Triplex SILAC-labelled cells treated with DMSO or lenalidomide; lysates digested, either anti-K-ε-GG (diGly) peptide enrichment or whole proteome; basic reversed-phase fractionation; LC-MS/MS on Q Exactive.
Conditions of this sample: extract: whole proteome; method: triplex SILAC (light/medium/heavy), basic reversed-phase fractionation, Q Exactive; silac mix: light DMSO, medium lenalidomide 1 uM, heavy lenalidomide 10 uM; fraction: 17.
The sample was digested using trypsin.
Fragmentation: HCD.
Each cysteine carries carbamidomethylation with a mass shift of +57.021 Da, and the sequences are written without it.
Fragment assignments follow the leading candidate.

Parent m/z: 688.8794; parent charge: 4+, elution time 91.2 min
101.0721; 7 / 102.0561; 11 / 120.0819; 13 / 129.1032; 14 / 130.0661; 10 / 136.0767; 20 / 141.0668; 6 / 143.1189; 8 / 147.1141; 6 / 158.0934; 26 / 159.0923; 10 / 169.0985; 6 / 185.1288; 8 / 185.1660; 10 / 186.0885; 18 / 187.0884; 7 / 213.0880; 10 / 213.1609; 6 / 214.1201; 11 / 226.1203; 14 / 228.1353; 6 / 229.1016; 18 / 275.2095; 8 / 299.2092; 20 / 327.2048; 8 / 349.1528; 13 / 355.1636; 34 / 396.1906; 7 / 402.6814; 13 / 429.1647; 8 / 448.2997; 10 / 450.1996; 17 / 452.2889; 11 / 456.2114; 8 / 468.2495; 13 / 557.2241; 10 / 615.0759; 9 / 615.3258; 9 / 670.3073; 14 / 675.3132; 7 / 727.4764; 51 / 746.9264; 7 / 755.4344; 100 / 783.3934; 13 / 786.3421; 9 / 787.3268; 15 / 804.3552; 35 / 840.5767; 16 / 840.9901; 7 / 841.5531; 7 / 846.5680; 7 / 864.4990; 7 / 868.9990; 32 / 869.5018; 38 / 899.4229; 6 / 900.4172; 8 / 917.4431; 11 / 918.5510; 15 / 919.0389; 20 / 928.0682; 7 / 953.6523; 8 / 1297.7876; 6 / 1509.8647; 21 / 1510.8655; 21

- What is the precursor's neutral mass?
  2751.488 Da, the result of (m/z minus 1.00728) times 4.

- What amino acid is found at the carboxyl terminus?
  The residue is lysine (K).

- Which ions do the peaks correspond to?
  101.0721	immonium Q
102.0561	immonium E
129.1032	y1-H2O
136.0767	immonium Y
147.1141	y1
158.0934	a2
185.1660	internal IV-CO
186.0885	b2
213.0880	internal PD
213.1609	internal IV
214.1201	internal VGG
226.1203	internal PQ
228.1353	internal GGI
275.2095	y2
327.2048	internal IVGG
349.1528	b3
355.1636	internal PQE
429.1647	internal PDSE
450.1996	b4
452.2889	internal QLLP
456.2114	internal TPQE
468.2495	internal PQEI
557.2241	internal PDSEQ
670.3073	internal PDSEQL
675.3132	b6
727.4764	y6
746.9264	y13-NH3^2
755.4344	y13^2
786.3421	b7-H2O
787.3268	b7-NH3
804.3552	b7
868.9990	y16^2
869.5018	y16^2+i
899.4229	b8-H2O
900.4172	b8-NH3
917.4431	b8
953.6523	y8
1297.7876	y11
1509.8647	y13
1510.8655	y13+i

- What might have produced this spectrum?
  NAYTPQEIVGGIPDSEQLLPELLKK
Posterior probability: 99%
Alternatives: none close

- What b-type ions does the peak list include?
  b2, b3, b4, b6, b7 and b8.

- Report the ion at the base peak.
  m/z 755.4344 is y13^2: the last 13 residues (PDSEQLLPELLKK), charge 2+.

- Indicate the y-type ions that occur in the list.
  y1, y2, y6, y8, y11, y13 and y16.

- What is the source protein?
  N-acetylgalactosamine-6-sulfatase (GALNS, P34059), residues 106 to 130.